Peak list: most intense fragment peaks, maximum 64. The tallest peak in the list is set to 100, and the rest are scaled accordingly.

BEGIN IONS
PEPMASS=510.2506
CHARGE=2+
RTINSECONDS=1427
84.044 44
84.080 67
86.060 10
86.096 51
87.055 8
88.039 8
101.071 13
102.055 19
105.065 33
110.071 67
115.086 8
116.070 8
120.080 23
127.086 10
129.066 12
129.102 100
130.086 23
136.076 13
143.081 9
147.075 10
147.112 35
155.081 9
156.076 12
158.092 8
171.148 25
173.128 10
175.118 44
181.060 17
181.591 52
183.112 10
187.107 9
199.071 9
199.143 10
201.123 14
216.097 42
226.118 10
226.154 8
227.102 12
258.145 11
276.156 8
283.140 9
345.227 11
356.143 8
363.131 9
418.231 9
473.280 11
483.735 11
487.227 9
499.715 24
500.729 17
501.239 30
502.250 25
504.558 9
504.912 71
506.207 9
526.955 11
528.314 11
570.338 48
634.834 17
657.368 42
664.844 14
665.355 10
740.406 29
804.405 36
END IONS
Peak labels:
m/z 175.118: y1 +R
m/z 345.227: y3 +GL
m/z 473.280: y4 +Q
m/z 570.338: y5 +P
m/z 657.368: y6 +S
m/z 804.405: y7 +M[Oxidation]
m/z 216.097: b2 +SQ
m/z 363.131: b3 +M[Oxidation]
m/z 158.092: y1-NH3
m/z 740.406: y7-CH4SO
m/z 199.071: b2-NH3
m/z 501.239: prec-H2O++
m/z 283.140: int. PQG
m/z 84.044: imm. Q-NH3
m/z 86.096: imm. L/I
m/z 101.071: imm. Q
Proposed peptide: SQM[Oxidation]SPQGLR
Est. probability: 99%
Precursor error: +0.1 ppm
Matched intensity: 32%
Source protein: Integrin beta-4 (ITGB4, P16144)
Protein positions: 99-107
Taxon: Homo sapiens
Order not fixed by the main ion series: S1-Q2, G7-L8

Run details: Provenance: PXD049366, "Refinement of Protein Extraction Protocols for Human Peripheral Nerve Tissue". Biological source: Homo sapiens. The sample: material: sural nerve tissue, fresh frozen; extract: RIPA buffer then 8 M urea, Bullet Blender; dose: 10000 µg tissue. Enzyme used for proteolysis: trypsin. These are HCD spectra acquired on Orbitrap Eclipse.